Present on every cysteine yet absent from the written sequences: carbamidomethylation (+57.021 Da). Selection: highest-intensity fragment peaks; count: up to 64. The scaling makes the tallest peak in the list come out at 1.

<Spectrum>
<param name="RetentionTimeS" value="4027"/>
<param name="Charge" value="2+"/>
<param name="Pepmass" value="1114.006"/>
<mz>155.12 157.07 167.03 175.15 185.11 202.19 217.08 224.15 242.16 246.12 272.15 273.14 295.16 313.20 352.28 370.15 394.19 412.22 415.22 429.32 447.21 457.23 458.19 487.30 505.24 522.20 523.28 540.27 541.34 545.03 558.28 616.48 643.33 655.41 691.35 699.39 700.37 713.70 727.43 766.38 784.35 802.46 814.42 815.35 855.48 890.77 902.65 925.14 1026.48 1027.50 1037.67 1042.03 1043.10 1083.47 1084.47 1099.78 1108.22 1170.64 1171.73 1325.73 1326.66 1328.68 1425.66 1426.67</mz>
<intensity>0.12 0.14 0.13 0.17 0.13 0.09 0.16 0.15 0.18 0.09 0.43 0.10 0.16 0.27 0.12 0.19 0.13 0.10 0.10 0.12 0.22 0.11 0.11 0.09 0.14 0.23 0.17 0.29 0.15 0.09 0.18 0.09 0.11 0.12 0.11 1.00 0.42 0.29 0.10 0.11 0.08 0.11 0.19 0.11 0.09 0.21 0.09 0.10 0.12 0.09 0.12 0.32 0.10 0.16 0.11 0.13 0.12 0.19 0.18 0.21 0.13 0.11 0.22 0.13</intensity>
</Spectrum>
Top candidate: TSGPSQPFPSASGPDDGPSWPR
Posterior probability: 99%
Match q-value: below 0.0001 | Source protein: Anthranilate phosphoribosyltransferase (trpD, A0R048) | Measured neutral mass: 2225.997 Da | Order taken from the database: T1-G3, P4-Q6, S10-A11, P14-D15, G17-W20
Assigned peaks:
- 157.07: y1-H2O
- 175.15: y1
- 246.12: b3
- 272.15: y2
- 412.22: b5-H2O
- 540.27: b6-H2O
- 558.28: b6
- 655.41: b7
- 699.39: y6
- 700.37: y6+i
- 784.35: b8-H2O
- 802.46: b8
- 814.42: y7
- 815.35: y7+i
- 1026.48: y9
- 1027.50: y9+i
- 1083.47: y10
- 1084.47: y10+i
- 1170.64: y11
- 1328.68: y13
- 1425.66: y14
- 1426.67: y14+i

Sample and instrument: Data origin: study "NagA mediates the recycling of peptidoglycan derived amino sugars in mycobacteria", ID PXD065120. Organism: Mycolicibacterium smegmatis. Sample details: material: whole cells; medium: Middlebrook 7H9; time: mid-exponential phase (OD600 0.8); genotype: wild type. The protein sample was treated with trypsin for digestion. Mass spectrometer used: Orbitrap Fusion. Fragment m/z values are accurate only to about 0.5.